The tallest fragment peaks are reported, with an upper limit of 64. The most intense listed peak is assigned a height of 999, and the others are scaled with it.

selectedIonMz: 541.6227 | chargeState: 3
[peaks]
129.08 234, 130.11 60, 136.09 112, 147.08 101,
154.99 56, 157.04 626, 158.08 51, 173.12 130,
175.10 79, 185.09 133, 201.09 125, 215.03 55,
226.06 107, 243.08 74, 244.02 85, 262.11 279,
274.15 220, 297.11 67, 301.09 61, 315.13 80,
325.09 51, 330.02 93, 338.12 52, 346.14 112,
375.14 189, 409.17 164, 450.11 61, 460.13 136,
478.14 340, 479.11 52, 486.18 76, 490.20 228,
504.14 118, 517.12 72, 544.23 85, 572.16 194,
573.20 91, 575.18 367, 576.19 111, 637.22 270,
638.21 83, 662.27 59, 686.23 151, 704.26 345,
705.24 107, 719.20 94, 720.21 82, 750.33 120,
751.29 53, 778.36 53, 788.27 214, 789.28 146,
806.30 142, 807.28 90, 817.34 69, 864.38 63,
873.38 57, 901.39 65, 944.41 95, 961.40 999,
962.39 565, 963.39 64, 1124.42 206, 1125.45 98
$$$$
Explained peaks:
- y1, 175.10
- y2, 274.15
- y4, 490.20
- y5, 637.22
- y6, 750.33
- y7, 864.38
- y8, 961.40
- y9, 1124.42
- b2, 185.09
- b6, 662.27
- b8, 873.38
- y8-NH3, 944.41
- a2 or y1-H2O, 157.04
- imm(Y), 136.09
- y5 M+1, 638.21
- y6 M+1, 751.29
- y8 M+1, 962.39
- y9 M+1, 1125.45
Top hit: AIADKYPNLFSEVR
Probability: 0.99
Molecular formula: C74H115N19O22
Calculated monoisotopic mass: 1621.8464 Da
Share of listed intensity explained: 42%
Bonds covered: 9 of 13
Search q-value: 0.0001
Protein: Acetylornithine aminotransferase (argD, Q111I1)
Protein's organism: Trichodesmium erythraeum
Order not fixed by the main ion series: A1-I2, A3-K5, S11-E12

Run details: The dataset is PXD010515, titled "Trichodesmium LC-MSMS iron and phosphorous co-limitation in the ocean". The sample material stems from Trichodesmium erythraeum IMS101. Experimental condition: strain: IMS101. Cleaved with trypsin. Which instrument? Orbitrap Fusion. Fragment masses are of low resolution, good to about 0.5 m/z.